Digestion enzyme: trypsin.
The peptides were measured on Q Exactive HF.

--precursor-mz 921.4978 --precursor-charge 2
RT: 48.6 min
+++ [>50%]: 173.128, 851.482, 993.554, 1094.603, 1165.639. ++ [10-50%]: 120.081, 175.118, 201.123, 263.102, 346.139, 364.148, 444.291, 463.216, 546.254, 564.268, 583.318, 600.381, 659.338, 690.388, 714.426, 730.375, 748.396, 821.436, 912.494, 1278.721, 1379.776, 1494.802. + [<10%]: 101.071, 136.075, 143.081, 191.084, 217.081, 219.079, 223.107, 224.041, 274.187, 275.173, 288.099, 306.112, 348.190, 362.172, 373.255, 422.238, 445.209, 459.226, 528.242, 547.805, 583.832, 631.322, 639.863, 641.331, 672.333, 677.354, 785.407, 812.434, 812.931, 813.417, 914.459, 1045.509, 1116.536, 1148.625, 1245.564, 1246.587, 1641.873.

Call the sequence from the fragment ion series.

The precursor, m/z 921.4978 with charge state 2+, has neutral mass 1840.981 Da.

y series | from C-terminus | start H2O + H+ (19.018):
y1 175.118: +156.100 = R
y2 274.187: +99.069 = V
y3 373.255: +99.068 = V
y4 444.291: +71.036 = A
y 600.381: +156.090 = a gap, perhaps R, or G + V
y 714.426: +114.045 = N
y 851.482: +137.056 = H
y 993.554: +142.072 = maybe A + A
y 1094.603: +101.049 = T
y 1165.639: +71.036 = A
y 1278.721: +113.082 = L/I
y 1379.776: +101.055 = T
y 1494.802: +115.026 = D
y 1641.873: +147.071 = F
From the final y ion to the whole peptide (MH+): 200.12 = a gap, perhaps L/I + S, or T + V

b series, N-terminal residue first, counted from a proton (1.007):
b2 201.123: +200.116 = a gap, perhaps L/I + S, or T + V
b3 348.190: +147.067 = F
b4 463.216: +115.026 = D
b5 564.268: +101.052 = T
b6 677.354: +113.086 = L/I

That gives [200.116]FDTLAT[142.072]HN[156.090]AVVR; these steps do not settle the rest. L = Leu or Ile.

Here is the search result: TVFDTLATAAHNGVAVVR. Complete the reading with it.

200.116 Da is TV, whose residues add up to 200.116.
142.072 Da is AA, whose residues add up to 142.074.
156.090 Da is GV, whose residues add up to 156.090.
Its calculated mass is 1840.980 Da, and the precursor gives 1840.981.

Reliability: 0.99
Peak identities: y12 at 1165.639, y11 at 1094.603, a2 at 173.128, y8 at 851.482, y10 at 993.554, b2 at 201.123, y13 at 1278.721, y7 at 714.426, y16²⁺ at 821.436, int. FDT at 364.148, y1 at 175.118, int. FDT-H2O at 346.139, b5-H2O at 546.254, imm F at 120.081, y6 at 600.381, y14 at 1379.776, y12²⁺ at 583.318, y14²⁺ at 690.388, b5 at 564.268, y15 at 1494.802, y4 at 444.291, int. FD at 263.102, b7-H2O at 730.375, b6-H2O at 659.338, b4 at 463.216, precursor-H2O²⁺ at 912.494, y16 at 1641.873, y13²⁺ at 639.863, y16-NH3²⁺ at 812.931, b3 at 348.190, int. AA at 143.081, y2 at 274.187, y11²⁺ at 547.805, b6 at 677.354, int. DT at 217.081, y3 at 373.255, int. VFD at 362.172, y16-H2O²⁺ at 812.434, b4-H2O at 445.209